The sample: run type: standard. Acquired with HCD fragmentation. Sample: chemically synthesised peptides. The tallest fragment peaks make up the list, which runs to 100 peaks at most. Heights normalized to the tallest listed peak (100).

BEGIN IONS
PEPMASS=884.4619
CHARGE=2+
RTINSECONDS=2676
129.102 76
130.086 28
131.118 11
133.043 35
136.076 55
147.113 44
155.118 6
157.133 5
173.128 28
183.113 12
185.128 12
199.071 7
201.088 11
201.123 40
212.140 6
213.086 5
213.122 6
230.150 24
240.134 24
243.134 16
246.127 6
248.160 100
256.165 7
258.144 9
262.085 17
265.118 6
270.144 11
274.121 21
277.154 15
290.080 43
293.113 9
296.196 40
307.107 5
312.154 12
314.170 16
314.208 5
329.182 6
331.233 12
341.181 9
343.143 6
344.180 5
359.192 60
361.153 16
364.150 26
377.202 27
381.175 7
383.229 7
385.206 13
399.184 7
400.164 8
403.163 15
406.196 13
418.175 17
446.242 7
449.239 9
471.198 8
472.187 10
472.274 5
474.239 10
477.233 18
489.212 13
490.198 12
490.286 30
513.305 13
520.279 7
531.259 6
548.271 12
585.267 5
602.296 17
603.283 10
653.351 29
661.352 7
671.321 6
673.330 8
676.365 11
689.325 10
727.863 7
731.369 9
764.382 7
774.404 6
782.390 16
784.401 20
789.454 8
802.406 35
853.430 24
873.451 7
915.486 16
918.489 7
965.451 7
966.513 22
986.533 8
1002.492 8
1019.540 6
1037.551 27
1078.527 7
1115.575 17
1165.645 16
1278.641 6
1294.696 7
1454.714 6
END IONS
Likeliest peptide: LSLC(+57.02)EKALAEYLETK [99%]
Precursor mass error: -1.8 ppm; Explained intensity: 81%; Cleavages seen: 13 of 14; Precursor neutral mass: 1766.909 Da
Annotation: y2 (248.160), y1-H2O (129.102), y3-H2O (359.192), Y immonium (136.076), y1 (147.113), int. C(+57.02)E (290.080), b2 (201.123), b3-H2O (296.196), b7 (802.406), C(cam) immonium (133.043), y4 (490.286), y5 (653.351), a2 (173.128), y1-NH3 (130.086), y3 (377.202), y9 (1037.551), int. AEY (364.150), y7 (853.430), y2-H2O (230.150), int. EK-H2O (240.134), y8 (966.513), int. LC(+57.02) (274.121), y13^2 (784.401), int. LAEY (477.233), int. C(+57.02)EK (418.175), b10 (1115.575), int. C(+57.02)E-CO (262.085), y10 (1165.645), int. LE (243.134), y6 (782.390), int. LAE (314.170), int. SLC(+57.02) (361.153), int. YL (277.154), int. LC(+57.02)E (403.163), int. ALAE (385.206), int. EYL (406.196), int. C(+57.02)EKA (489.212), int. SLC(+57.02)E (490.198), b2-H2O (183.113), int. AL (185.128), int. AE (201.088), b4 (474.239), b5 (603.283), b6 (731.369), int. EY (293.113), int. EK (258.144), int. C(+57.02)EK-H2O (400.164), b9 (986.533), y12^2 (727.863), y6-H2O (764.382), int. ALA (256.165), a4 (446.242), y11 (1294.696), b11 (1278.641), int. SLC(+57.02)-H2O (343.143), y12 (1454.714), y9-H2O (1019.540), int. LC(+57.02)-CO (246.127), int. LC(+57.02)EK (531.259), int. EY-CO (265.118), int. EKA (329.182), int. LET (344.180), b5-H2O (585.267), int. AL-CO (157.133), y4-H2O (472.274), b3 (314.208)